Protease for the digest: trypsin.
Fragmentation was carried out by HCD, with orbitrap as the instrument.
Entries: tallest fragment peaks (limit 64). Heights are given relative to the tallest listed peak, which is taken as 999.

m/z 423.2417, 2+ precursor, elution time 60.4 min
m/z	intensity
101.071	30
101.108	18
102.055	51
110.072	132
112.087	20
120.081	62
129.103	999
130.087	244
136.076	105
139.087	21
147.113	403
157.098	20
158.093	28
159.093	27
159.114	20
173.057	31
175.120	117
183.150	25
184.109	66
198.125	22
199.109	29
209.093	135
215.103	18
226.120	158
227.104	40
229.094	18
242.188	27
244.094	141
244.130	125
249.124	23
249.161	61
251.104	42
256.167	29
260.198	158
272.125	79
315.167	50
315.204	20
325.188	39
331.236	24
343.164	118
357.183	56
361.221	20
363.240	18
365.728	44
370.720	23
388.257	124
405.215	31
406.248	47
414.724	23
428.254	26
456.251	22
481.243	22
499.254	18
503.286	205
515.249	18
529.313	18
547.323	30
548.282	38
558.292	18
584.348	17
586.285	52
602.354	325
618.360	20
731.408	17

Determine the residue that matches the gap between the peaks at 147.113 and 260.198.
For a gap of 113.085, the match is leucine or isoleucine (L/I), with residue mass 113.084.

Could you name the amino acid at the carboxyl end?
K (lysine).

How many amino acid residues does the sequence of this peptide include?
It has 8 residues.

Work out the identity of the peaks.
mz,ion
101.108,Imm-K
129.103,y1-H2O
130.087,y1-NH3
147.113,y1
173.057,internal N[Deamidated]G
215.103,internal VN[Deamidated]
226.120,b2-H2O
227.104,b2-NH3
242.188,y2-H2O
244.094,internal N[Deamidated]GA
244.130,b2
249.124,b5-H2O^2
260.198,y2
272.125,internal VN[Deamidated]G
315.204,a3
325.188,b3-H2O
331.236,y3
343.164,internal VN[Deamidated]GA
365.728,y7^2
388.257,y4
414.724,precursor-NH3^2
503.286,y5
515.249,b5
558.292,a6
586.285,b6
602.354,y6

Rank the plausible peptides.
DKVN[Deamidated]GALK, confident, 99%

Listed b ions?
b2, b5 and b6.

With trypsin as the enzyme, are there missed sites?
Yes, 1; the enzyme did not cut after K2.

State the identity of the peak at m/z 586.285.
That peak, m/z 586.285, is b6: the first 6 residues (DKVNGA), charge 1+.